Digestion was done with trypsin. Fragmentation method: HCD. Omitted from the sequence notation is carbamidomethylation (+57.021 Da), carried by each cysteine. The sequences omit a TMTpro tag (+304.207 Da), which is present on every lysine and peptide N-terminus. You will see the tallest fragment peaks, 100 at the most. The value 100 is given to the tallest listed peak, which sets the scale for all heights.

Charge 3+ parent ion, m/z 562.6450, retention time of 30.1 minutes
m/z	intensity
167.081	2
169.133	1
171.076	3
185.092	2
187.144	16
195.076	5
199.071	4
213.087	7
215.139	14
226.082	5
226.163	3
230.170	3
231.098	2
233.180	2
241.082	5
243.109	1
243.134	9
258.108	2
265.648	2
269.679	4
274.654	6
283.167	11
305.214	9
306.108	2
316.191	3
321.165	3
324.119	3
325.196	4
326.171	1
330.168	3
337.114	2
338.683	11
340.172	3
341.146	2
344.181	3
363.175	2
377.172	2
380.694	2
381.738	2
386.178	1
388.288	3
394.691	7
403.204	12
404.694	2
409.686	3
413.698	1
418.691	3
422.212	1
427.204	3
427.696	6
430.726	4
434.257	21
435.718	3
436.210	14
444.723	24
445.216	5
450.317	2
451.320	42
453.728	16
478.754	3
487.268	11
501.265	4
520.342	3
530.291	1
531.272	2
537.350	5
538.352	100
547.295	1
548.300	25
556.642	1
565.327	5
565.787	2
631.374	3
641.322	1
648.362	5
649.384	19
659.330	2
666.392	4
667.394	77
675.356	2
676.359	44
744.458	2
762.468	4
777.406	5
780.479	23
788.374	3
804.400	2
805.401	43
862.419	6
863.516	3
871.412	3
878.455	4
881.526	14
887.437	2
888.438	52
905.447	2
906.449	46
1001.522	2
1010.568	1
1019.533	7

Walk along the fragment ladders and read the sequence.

Precursor neutral mass is 1684.913 Da (m/z 562.6450, charge state 3+).

We read the y series from the C-terminus, starting from water plus a proton (19.018):
y1 451.320: +432.302 = K(+304.21)
y2 538.352: +87.032 = S
y3 667.394: +129.042 = E
y4 780.479: +113.085 = L/I
y5 881.526: +101.047 = T
y6 1010.568: +129.042 = E
From the last y ion up to MH+: 675.35 = an open gap

b series read N-terminus first; origin at a proton (1.007):
b1 434.257: +433.250 = E with the terminal +304.21
b2 548.300: +114.043 = N
b3 676.359: +128.059 = Q
b4 805.401: +129.042 = E
b5 906.449: +101.048 = T
b6 1019.533: +113.084 = L/I
From the last b ion to the whole peptide (MH+, less water): 648.38 = an open gap

Matched peptide: ENQETLESK. Calculated mass: 1684.913 Da. The masses do not tell L from I, so that choice is not read from the ladders.

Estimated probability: 0.99
Explained peaks: 451.320 -> y1, 226.163 -> y1²⁺, 538.352 -> y2, 269.679 -> y2²⁺, 667.394 -> y3, 780.479 -> y4, 881.526 -> y5, 1010.568 -> y6, 434.257 -> b1, 548.300 -> b2, 676.359 -> b3, 805.401 -> b4, 906.449 -> b5, 1019.533 -> b6, 520.342 -> y2-H2O, 649.384 -> y3-H2O, 325.196 -> y3-H2O²⁺, 762.468 -> y4-H2O, 381.738 -> y4-H2O²⁺, 863.516 -> y5-H2O, 530.291 -> b2-H2O, 531.272 -> b2-NH3, 659.330 -> b3-NH3, 788.374 -> b4-NH3, 888.438 -> b5-H2O, 1001.522 -> b6-H2O, 648.362 -> a3, 777.406 -> a4, 878.455 -> a5, 556.642 -> parent-H2O³⁺, 187.144 -> internal TL-CO, 213.087 -> internal ET-H2O, 215.139 -> internal TL, 231.098 -> internal ET, 243.109 -> internal NQ, 243.134 -> internal LE, 258.108 -> internal QE, 326.171 -> internal ETL-H2O, 330.168 -> internal LES, 344.181 -> internal ETL, 305.214 -> intact tag